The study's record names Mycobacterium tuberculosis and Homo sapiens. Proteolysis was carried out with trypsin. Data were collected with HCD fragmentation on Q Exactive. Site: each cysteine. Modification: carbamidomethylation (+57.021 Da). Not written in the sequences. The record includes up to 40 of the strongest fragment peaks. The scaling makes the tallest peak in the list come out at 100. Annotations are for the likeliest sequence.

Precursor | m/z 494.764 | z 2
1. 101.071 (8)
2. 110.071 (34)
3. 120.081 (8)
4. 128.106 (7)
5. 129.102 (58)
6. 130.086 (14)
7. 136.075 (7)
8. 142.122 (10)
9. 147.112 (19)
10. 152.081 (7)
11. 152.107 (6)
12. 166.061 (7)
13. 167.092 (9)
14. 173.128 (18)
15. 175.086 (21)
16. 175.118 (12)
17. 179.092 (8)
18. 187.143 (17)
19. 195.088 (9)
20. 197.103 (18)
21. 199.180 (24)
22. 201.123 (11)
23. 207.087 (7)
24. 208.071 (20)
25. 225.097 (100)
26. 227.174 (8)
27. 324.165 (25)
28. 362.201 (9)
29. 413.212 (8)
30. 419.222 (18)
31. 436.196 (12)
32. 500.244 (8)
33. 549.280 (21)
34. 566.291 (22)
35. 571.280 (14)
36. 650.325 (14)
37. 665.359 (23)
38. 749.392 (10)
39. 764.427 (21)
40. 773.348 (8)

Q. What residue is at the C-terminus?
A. Arginine [R].

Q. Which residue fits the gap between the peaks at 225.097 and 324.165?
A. They sit 99.068 apart, and that matches valine (V) (residue mass 99.068).

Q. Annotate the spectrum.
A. y1+ 175.118, y4+ 566.291, y5+ 665.359, y6+ 764.427, b2+ 225.097, b3+ 324.165, b2-H2O+ 207.087, a2+ 197.103, imm(H) 110.071, imm(Y) 136.075

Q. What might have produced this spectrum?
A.
  SHVVDYLR (prob. 95%)

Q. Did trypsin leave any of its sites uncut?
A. Missed cleavages: none.

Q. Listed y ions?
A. y1, y4, y5 and y6.